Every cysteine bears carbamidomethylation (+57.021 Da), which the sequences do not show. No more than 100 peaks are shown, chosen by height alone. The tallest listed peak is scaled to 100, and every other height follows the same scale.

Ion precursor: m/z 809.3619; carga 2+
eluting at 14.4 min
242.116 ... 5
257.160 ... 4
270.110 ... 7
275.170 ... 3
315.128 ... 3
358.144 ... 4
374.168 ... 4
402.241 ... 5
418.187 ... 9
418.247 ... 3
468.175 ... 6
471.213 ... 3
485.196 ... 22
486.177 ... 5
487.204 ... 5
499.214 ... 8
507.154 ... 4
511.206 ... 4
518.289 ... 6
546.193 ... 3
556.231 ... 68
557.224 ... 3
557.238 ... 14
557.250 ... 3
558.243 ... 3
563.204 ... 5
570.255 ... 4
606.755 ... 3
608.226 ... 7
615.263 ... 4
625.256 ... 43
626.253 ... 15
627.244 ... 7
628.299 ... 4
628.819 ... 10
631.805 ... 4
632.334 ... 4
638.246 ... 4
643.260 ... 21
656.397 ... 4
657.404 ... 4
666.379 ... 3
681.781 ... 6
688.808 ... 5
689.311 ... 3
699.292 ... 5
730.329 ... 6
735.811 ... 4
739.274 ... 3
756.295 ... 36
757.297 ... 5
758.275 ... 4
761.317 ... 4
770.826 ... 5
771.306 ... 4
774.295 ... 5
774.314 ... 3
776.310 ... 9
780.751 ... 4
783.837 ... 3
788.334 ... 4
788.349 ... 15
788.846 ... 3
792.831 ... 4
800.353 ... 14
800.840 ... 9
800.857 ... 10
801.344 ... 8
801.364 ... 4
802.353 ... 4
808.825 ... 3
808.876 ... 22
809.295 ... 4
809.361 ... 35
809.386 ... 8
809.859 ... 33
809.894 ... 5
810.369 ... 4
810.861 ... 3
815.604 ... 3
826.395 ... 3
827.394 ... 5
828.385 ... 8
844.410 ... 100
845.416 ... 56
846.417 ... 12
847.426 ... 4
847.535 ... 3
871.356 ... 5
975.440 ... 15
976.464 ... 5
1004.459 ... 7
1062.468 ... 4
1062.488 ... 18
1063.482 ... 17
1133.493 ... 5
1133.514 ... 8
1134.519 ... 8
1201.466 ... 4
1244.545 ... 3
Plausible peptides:
1) [Delta:H(2)C(2)]-NTDQASMPDNTAAQK [90%]
Modifications: an acetaldehyde adduct on the N-terminus | Mass error: -0.5 ppm | Matched intensity: 67% | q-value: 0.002 | Precursor neutral mass: 1616.709 Da
Ion assignments: 844.41 (y(8)); 556.23 (b(5)); 845.42 (y(8) M+1); 625.26 (b(6)-18); 756.30 (b(7)-18); 809.36 (precursor^2+); 809.86 (precursor^2+ M+1); 485.20 (b(4)); 643.26 (b(6)); 1062.49 (y(10)); 1063.48 (y(10) M+1); 975.44 (y(9)); 800.35 (precursor-18^2+); 557.24 (b(5) M+1); 846.42 (y(8) M+2); 800.86 (precursor-18^2+ M+1); 800.84 (precursor-17^2+); 1134.52 (y(11) M+1); 801.34 (precursor-17^2+ M+1); 499.21 (internal-PDNTA); 1133.51 (y(11)); 468.18 (b(4)-17); 518.29 (y(5)); 730.33 (y(7)-17); 242.12 (b(2)); 688.81 (y(13)^2+); 871.36 (b(8)); 827.39 (y(8)-17); 757.30 (b(7)-18 M+1); 257.16 (y(2)-18); 801.36 (precursor-18^2+ M+2); 632.33 (y(6)); 1201.47 (b(11)); 847.43 (y(8) M+3); 774.31 (b(7)); 1244.55 (y(12)-17); 275.17 (y(2)); 315.13 (internal-DQA); 689.31 (y(13)^2+ M+1); 826.40 (y(8)-18); 558.24 (b(5) M+2)

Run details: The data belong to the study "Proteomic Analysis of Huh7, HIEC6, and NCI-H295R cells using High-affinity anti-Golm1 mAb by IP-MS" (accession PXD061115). This sample is of Homo sapiens origin. Immunoprecipitation coupled to mass spectrometry was used to find proteins interacting with Golm1 (GP73). A high-affinity anti-Golm1 monoclonal antibody or control IgG was used to pull down proteins from human cell line lysates, and proteins enriched in or exclusive to the Golm1 pull-down were considered putative partners. The sample: strain: NCI-H295R; treatment: control IgG pull-down; extract: immunoprecipitation. Enzymatic digestion was performed using trypsin. Which instrument? Bruker Daltonics timsTOF series.